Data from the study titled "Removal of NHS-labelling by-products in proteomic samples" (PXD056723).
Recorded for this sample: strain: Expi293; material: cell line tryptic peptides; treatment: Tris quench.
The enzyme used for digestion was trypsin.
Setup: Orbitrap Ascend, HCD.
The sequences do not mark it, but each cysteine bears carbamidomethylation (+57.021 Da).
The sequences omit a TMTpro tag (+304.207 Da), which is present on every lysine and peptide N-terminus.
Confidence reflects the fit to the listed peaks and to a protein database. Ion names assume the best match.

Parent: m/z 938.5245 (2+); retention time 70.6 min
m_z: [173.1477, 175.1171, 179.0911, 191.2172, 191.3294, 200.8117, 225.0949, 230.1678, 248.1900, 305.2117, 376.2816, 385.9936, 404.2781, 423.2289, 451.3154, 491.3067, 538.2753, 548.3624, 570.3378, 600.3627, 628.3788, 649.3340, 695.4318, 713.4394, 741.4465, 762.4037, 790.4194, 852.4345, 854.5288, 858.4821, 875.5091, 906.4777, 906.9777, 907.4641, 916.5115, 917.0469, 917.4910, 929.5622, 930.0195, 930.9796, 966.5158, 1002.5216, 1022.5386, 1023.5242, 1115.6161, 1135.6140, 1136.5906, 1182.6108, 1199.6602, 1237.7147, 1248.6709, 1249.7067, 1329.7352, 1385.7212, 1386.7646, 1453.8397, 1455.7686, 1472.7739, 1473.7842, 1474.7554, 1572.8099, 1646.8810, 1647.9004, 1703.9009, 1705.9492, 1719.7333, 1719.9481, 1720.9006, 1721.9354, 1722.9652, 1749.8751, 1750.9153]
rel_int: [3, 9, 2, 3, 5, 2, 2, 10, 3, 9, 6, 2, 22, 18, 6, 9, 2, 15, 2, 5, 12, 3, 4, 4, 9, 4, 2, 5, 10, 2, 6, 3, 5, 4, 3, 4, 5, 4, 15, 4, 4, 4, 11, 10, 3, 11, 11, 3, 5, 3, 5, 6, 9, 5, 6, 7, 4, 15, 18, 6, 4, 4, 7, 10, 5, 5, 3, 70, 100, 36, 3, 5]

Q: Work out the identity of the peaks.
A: y(1) +R = 175.1171 | y(3) +FT = 423.2289 | y(7) = 852.4345 | y(9) +GI = 1022.5386 | y(10) +L = 1135.6140 | y(11) +L = 1248.6709 | y(12) +H = 1385.7212 | y(13) +S = 1472.7739 | b(1) +V = 404.2781 | b(2) +S = 491.3067 | b(3) +H = 628.3788 | b(4) +L = 741.4465 | b(5) +L = 854.5288 | b(11) = 1453.8397 | y(13)-NH3 = 1455.7686 | a(1) = 376.2816 | a(3) = 600.3627 | prec-NH3++ = 930.0195 | intact tag = 305.2117 | y(13) M+1 = 1473.7842

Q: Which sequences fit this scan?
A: VSHLLGINVTDFTR, 0.99